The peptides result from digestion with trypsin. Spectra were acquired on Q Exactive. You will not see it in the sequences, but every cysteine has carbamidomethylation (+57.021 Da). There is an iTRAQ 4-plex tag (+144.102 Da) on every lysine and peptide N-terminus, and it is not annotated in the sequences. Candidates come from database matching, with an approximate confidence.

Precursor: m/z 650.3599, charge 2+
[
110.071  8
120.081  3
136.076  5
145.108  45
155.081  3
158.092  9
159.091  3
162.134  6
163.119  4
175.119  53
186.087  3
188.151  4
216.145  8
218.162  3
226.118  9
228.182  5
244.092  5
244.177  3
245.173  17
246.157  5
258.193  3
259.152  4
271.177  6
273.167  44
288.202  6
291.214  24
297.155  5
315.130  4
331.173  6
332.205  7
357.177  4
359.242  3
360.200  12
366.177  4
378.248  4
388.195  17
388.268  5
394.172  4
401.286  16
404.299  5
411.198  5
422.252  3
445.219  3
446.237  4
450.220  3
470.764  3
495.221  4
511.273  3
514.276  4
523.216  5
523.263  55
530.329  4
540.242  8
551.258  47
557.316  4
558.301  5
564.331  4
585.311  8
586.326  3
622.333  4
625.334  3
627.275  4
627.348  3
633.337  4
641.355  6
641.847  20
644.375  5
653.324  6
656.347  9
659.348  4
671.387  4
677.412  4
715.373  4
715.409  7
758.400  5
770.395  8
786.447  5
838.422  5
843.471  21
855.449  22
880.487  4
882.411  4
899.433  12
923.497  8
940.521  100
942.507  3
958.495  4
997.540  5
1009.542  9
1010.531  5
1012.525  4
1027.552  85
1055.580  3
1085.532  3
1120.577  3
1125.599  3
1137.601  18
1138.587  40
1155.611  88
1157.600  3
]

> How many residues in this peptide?
It has 11 residues.

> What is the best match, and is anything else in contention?
QSPGAANELLR (prob. 99%)

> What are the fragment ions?
175.119: y1, 288.202: y2, 401.286: y3, 530.329: y4, 644.375: y5, 715.409: y6, 786.447: y7, 843.471: y8, 940.521: y9, 470.764: y9^2+, 1027.552: y10, 273.167: b1, 360.200: b2, 514.276: b4, 585.311: b5, 656.347: b6, 770.395: b7, 899.433: b8, 1012.525: b9, 1125.599: b10, 158.092: y1-NH3, 271.177: y2-NH3, 627.348: y5-NH3, 923.497: y9-NH3, 1009.542: y10-H2O, 1010.531: y10-NH3, 882.411: b8-NH3, 245.173: a1, 332.205: a2, 557.316: a5, 641.355: prec-H2O^2+, 641.847: prec-NH3^2+, 155.081: int. PG, 186.087: int. AN, 226.118: int. PGA, 244.092: int. NE, 297.155: int. PGAA, 315.130: int. ANE, 357.177: int. NEL, 411.198: int. PGAAN, 540.242: int. PGAANE, 145.108: tag ion

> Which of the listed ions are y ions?
y1, y2, y3, y4, y5, y6, y7, y8, y9 and y10.

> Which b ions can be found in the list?
b1, b2, b4, b5, b6, b7, b8, b9 and b10.

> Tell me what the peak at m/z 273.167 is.
Peak at m/z 273.167, assigned b1: the first residue (Q), charge 1+.